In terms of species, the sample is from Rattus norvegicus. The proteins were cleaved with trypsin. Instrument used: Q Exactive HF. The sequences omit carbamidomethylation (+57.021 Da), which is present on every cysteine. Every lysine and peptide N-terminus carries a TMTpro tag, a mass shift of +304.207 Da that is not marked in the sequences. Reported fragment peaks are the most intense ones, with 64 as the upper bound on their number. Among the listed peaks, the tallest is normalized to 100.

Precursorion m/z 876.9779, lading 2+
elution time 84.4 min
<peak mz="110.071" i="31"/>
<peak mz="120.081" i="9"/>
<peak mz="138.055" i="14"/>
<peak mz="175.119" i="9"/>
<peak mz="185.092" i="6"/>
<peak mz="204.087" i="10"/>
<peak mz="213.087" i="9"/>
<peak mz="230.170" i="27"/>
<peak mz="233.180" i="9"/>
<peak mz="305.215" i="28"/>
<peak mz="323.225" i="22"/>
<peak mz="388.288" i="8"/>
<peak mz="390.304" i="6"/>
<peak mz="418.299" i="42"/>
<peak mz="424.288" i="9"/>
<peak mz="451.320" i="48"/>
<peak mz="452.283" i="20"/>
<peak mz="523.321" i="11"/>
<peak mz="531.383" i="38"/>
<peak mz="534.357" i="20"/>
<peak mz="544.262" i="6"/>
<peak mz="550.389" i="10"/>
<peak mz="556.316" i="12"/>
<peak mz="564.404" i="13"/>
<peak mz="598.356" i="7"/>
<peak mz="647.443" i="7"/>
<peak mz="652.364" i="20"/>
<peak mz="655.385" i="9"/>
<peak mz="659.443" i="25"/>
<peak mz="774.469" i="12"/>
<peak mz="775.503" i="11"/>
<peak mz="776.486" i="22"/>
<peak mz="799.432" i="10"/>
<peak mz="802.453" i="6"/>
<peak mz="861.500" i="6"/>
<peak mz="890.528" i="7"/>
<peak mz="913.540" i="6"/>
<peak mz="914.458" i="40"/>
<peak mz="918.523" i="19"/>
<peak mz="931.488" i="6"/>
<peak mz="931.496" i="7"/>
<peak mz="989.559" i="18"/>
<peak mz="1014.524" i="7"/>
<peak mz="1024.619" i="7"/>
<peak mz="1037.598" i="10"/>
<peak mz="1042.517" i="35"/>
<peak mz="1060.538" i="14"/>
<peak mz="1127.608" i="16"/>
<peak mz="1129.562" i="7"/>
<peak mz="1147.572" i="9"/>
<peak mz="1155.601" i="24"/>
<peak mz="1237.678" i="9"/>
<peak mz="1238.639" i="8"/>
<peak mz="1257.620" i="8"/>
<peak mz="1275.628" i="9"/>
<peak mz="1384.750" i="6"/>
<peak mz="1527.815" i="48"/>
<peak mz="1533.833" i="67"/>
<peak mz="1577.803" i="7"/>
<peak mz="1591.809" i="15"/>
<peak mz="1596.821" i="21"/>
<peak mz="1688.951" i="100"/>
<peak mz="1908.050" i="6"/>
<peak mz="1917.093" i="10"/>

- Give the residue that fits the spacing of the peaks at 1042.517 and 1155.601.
  The residue mass of leucine or isoleucine (L/I) is 113.084, which matches the gap of 113.084.

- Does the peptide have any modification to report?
  Yes, namely oxidation on M8.

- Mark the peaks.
  451.320 [y1]; 598.356 [y2]; 452.283 [b1]; 523.321 [b2]; 652.364 [b3]; 799.432 [b4]; 914.458 [b5]; 1042.517 [b6]; 1155.601 [b7]; 534.357 [y2-CH4SO]; 647.443 [y3-CH4SO]; 775.503 [y4-CH4SO]; 890.528 [y5-CH4SO]; 1037.598 [y6-CH4SO]; 1237.678 [y8-CH4SO]; 1238.639 [b8-CH4SO]; 424.288 [a1]; 1014.524 [a6]; 1127.608 [a7]; 120.081 [Imm-F]; 305.215 [cleaved tag]

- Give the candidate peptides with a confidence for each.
  FAEFDQIM(ox)K (very strong, 99%)